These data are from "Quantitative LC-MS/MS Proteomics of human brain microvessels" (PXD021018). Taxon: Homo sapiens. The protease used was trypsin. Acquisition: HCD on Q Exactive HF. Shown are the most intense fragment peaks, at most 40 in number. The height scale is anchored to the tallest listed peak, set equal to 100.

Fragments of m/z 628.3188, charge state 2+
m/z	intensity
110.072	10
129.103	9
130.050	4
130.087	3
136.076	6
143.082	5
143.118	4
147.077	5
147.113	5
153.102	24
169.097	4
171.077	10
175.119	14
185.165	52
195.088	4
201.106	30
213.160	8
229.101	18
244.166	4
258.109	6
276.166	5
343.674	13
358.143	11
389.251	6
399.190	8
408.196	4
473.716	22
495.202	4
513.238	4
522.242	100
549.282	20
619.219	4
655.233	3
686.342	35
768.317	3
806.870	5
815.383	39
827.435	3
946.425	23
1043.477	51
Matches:
1. LVPMEHC[+57.0215]ITR - high
Chemical formula: C53H90N16O15S2; Monoisotopic mass: 1254.6213 Da; Precursor error: +1.4 ppm; Backbone bonds with an ion: 8 of 9; Protein's organism: Homo sapiens; Termini: one end was not made by the enzyme
Peaks accounted for: y(1) (175.119); y(2) (276.166); y(3) (389.251); y(4) (549.282); y(5) (686.342); y(5)^2 (343.674); y(6) (815.383); y(6)^2 (408.196); y(7) (946.425); y(7)^2 (473.716); y(8) (1043.477); y(8)^2 (522.242); b(2) (213.160); y(6)-H2O^2 (399.190); y(8)-H2O^2 (513.238); a(2) (185.165); int. PM-CO (201.106); int. PM (229.101); int. PME (358.143); int. PMEH (495.202); int. PMEHC[+57.0215] (655.233); int. PMEHC[+57.0215]I (768.317); Imm-H (110.072)